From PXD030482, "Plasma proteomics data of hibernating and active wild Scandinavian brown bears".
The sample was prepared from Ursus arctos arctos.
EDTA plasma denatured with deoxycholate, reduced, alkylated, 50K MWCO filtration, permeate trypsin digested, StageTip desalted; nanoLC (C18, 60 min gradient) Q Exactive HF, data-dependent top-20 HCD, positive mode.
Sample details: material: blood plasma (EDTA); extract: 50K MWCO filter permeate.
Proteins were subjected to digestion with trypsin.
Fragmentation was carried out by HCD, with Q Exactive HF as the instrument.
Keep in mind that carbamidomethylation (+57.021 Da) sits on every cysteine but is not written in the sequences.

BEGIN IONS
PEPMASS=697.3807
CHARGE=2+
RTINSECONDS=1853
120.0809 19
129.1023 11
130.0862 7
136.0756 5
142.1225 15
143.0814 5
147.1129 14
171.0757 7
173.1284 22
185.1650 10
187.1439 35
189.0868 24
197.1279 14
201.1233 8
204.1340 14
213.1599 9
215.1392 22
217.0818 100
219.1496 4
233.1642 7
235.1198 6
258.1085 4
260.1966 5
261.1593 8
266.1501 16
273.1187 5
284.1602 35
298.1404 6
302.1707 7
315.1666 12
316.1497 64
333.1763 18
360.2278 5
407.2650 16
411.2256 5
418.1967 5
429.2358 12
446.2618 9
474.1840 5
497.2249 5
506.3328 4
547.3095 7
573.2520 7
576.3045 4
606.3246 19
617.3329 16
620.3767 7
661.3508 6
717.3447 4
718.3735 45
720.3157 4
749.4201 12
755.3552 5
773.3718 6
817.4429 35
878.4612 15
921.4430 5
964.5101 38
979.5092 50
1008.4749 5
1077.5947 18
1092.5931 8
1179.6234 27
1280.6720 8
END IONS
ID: ITSITEENVFIK
Probability: 0.99
Molecular formula: C63H104N14O21; Mass error: -2.3 ppm; Matched intensity: 34%; Measured neutral mass: 1392.747 Da; Order not fixed by the main ion series: none
Ion assignments: y8 at 979.51, b3-H2O at 284.16, a2 at 187.14, y10 at 1179.62, b2 at 215.14, imm(F) at 120.08, y3 at 407.27, y7 at 878.46, y1 at 147.11, b2-H2O at 197.13, y6 at 749.42, y1-H2O at 129.10, y11 at 1280.67, y9 at 1092.59, y5 at 620.38, b3 at 302.17, y1-NH3 at 130.09, int VFI at 360.23, int TEEN at 474.18, y2 at 260.20, y4 at 506.33